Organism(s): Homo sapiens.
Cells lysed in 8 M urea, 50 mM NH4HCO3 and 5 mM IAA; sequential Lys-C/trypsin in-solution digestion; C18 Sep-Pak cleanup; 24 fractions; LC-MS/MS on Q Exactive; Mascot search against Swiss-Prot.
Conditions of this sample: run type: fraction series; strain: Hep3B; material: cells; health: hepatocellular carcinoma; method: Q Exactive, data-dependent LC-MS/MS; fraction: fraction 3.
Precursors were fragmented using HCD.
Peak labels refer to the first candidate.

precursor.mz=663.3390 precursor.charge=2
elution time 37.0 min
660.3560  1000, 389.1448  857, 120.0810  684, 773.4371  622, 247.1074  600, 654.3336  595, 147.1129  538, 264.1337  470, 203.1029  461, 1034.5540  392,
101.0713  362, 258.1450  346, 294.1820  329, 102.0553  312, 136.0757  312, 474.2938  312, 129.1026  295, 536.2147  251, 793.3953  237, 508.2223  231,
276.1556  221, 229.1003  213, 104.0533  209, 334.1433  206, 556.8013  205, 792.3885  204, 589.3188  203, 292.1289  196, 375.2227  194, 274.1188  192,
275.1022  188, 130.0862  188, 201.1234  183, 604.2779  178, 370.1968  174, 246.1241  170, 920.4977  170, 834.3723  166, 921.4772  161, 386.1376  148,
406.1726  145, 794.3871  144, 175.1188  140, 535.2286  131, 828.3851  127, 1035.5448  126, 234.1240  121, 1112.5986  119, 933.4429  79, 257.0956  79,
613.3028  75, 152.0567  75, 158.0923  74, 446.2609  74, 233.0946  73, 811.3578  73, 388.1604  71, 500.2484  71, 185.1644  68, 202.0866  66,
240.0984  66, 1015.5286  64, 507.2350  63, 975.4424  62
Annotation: 147.1129 is y1, 276.1556 is y2, 375.2227 is y3, 474.2938 is y4, 589.3188 is y5, 660.3560 is y6, 773.4371 is y7, 920.4977 is y8, 1034.5540 is y9, 292.1289 is b2, 406.1726 is b3, 129.1026 is y1-H2O, 130.0862 is y1-NH3, 258.1450 is y2-H2O, 274.1188 is b2-H2O, 275.1022 is b2-NH3, 388.1604 is b3-H2O, 389.1448 is b3-NH3, 535.2286 is b4-H2O, 536.2147 is b4-NH3, 834.3723 is b7-H2O, 933.4429 is b8-H2O, 101.0713 is a1, 264.1337 is a2, 654.3336 is p-H2O²⁺, 102.0553 is imm(E), 120.0810 is imm(F), 136.0757 is imm(Y)
Candidate peptides:
* QYNFIADVVEK (confidence 99%)
Mods: none; Chemical formula: C61H92N14O19; Calculated monoisotopic mass: 1324.6663 Da; Precursor error: -2.2 ppm; Intensity explained: 63%; Taxon: Homo sapiens; Order taken from the database: Q1-Y2